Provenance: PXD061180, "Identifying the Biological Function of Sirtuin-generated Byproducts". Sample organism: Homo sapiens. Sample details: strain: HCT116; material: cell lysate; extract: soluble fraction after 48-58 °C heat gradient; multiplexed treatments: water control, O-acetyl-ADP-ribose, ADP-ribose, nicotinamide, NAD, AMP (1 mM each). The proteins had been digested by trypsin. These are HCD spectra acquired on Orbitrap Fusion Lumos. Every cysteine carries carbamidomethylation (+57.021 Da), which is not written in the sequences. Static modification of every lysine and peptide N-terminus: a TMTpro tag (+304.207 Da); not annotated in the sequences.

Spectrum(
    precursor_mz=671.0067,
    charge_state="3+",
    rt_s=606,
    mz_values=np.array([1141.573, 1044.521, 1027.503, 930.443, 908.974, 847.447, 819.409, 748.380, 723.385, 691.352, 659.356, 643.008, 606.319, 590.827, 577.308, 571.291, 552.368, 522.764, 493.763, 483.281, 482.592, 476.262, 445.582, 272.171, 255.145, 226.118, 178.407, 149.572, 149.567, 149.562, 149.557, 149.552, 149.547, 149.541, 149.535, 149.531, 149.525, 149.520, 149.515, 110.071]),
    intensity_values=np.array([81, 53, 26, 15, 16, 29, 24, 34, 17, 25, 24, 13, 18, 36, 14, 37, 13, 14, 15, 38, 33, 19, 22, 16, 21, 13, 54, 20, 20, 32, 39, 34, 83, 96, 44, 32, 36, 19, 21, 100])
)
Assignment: DAQEVHCDEATK
Estimated confidence: 90%
Chemical formula: C71[13C]14H137N19[15N]4O30S
Theoretical neutral mass: 2009.9974 Da
Precursor mass error: +0.5 ppm
Intensity explained: 16%
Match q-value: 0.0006
Species: Homo sapiens
Residues whose order the peaks leave open: D1-E4, C7-A10, T11-K12
Annotation: 552.368 y2 +TK, 1027.503 y6, 748.380 b4, 847.447 b5 +V, 110.071 imm H